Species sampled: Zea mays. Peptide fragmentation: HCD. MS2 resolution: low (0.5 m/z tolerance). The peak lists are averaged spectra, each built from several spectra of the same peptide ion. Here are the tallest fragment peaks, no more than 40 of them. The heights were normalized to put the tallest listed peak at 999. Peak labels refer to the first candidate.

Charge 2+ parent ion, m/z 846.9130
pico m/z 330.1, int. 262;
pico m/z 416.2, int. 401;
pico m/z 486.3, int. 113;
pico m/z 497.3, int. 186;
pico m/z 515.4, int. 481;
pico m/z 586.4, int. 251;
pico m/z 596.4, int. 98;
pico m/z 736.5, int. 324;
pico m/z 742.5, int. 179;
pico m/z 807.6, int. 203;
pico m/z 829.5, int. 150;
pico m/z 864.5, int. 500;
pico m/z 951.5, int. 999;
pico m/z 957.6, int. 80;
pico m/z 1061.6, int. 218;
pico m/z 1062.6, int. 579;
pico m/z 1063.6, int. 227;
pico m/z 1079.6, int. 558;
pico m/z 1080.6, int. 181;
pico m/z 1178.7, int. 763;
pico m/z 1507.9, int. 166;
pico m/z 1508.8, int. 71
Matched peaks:
* 736.5 = y8+
* 807.6 = y9+
* 864.5 = y10+
* 951.5 = y11+
* 1079.6 = y12+
* 1178.7 = y13+
* 1507.9 = y16+
* 416.2 = b4+
* 515.4 = b5+
* 742.5 = b7+
* 829.5 = b8+
* 957.6 = b10+
* 1061.6 = y12-H2O+
* 1062.6 = y12-NH3+
* 497.3 = b5-H2O+
* 596.4 = b6-H2O+
* 586.4 = a6+
* 1063.6 = y12-NH3+ iso1
* 1080.6 = y12+ iso1
* 1508.8 = y16+ iso1
Possible sequences:
- GKDDVVQSGAGGGEFAAK - 90%
Molecular formula: C71H113N21O27; Share of listed intensity explained: 95%; Backbone bonds with an ion: 8 of 17; From protein: Aquaporin PIP2-2 (PIP2-2, Q9ATM8); Location: 2-19; Protein's organism: Zea mays; Stretches of unproven order: G1-K2, G11-K18